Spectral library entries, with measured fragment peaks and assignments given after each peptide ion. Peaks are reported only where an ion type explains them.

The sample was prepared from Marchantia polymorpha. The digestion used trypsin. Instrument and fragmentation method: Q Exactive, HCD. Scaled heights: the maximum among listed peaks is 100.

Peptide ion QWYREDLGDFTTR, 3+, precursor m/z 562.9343
101.071 18 a1
102.055 19 imm E
120.081 80 imm F
136.076 71 imm Y
158.093 9 y1-NH3
159.092 17 imm W
175.119 45 y1
259.143 9 y2-NH3
276.168 17 y2
287.152 15 a2
298.117 9 b2-NH3
377.214 47 y3
401.179 26 internal RED
430.688 71 b6-H2O++
524.284 74 y4
556.931 100 parent-H2O+++
573.256 15 b9-H2O++
573.757 20 b9-H2O++ 13C
605.297 18 y10++
617.284 18 b4-NH3
639.312 30 y5
678.319 9 y6-H2O
686.828 53 y11++
696.332 77 y6
746.322 8 b5-NH3
779.865 17 y12++
780.362 22 y12++ 13C
809.414 23 y7
861.354 72 b6-NH3
Confidence in the match: firm, 99%

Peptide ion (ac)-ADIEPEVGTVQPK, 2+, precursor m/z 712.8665
114.055 10 b1
129.102 5 y1-H2O
199.108 8 internal EP-CO
201.124 27 internal TV
215.139 8 internal IE-CO
227.103 23 internal EP
229.083 27 b2
229.120 18 internal DI
243.134 16 internal IE
244.167 34 y2
314.172 59 a3
326.171 12 internal PEV
342.166 59 b3
354.214 12 y3-H2O
355.200 9 y3-NH3
358.162 13 internal DIE
372.224 8 y3
471.208 11 b4
477.768 29 y9++
629.360 17 y6
728.426 12 y7
857.468 7 y8
937.510 9 y9-NH3
954.525 100 y9
1035.495 53 b10-H2O
1065.542 6 y10-H2O
1083.557 15 y10
1084.560 15 y10 13C
Confidence in the match: firm, 99%

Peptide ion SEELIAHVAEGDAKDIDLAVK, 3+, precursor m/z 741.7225
102.056 20 imm E
110.072 25 imm H
129.102 100 y1-H2O
130.087 20 y1-NH3
147.113 30 y1
189.087 33 a2
217.082 51 b2
246.183 12 y2
308.173 9 internal AHV
322.186 9 internal IAH
346.125 43 b3
430.304 19 y4
459.208 28 b4
486.793 16 y9++
672.849 9 y13++
722.390 10 y14++
736.044 9 parent-NH3+++
773.447 12 y7
790.913 14 y15++
791.416 15 y15++ 13C
826.437 42 y16++
879.462 10 b8
882.973 16 y17++
897.428 10 b17++
950.500 8 b9
1004.037 10 y19++
1251.581 10 b12
Confidence in the match: firm, 99%

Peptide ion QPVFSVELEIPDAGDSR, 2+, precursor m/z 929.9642
120.081 29 imm F
175.119 14 y1
208.108 20 b2-H2O
209.093 6 b2-NH3
226.120 9 b2
244.093 12 internal DAG
262.151 58 y2
307.177 7 b3-H2O
308.161 18 b3-NH3
316.166 9 internal VFS-H2O
325.188 15 b3
334.177 6 internal VFS
454.240 6 b4-H2O
455.231 26 b4-NH3
505.237 40 y5
542.260 16 b5-NH3
717.313 69 y7
769.380 7 b7-H2O
770.372 10 b7-NH3
830.404 27 y8
920.958 100 parent-H2O++
959.435 22 y9
1011.510 8 b9-H2O
1072.527 21 y10
1201.569 30 y11
1300.616 9 y12
1387.650 11 y13
1534.717 6 y14
1579.770 6 b15-H2O
1633.797 6 y15
Confidence in the match: firm, 99%

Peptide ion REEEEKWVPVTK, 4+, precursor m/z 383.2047
102.055 25 imm E
129.103 91 y1-H2O
130.086 21 y1-NH3
147.113 42 y1
159.092 66 imm W
169.134 33 internal VP-CO
173.129 5 internal VT-CO
197.129 26 internal VP
201.124 7 internal VT
222.645 70 y4++
230.150 21 y2-H2O
248.161 100 y2
286.152 20 b2
298.177 17 internal PVT
329.218 5 y3-H2O
347.229 38 y3
387.200 5 a3
415.194 24 b3
444.282 60 y4
485.226 15 b7-H2O++
494.231 35 b7++
543.766 31 b8++
645.283 6 a5
673.279 26 b5
801.374 35 b6
Confidence in the match: firm, 99%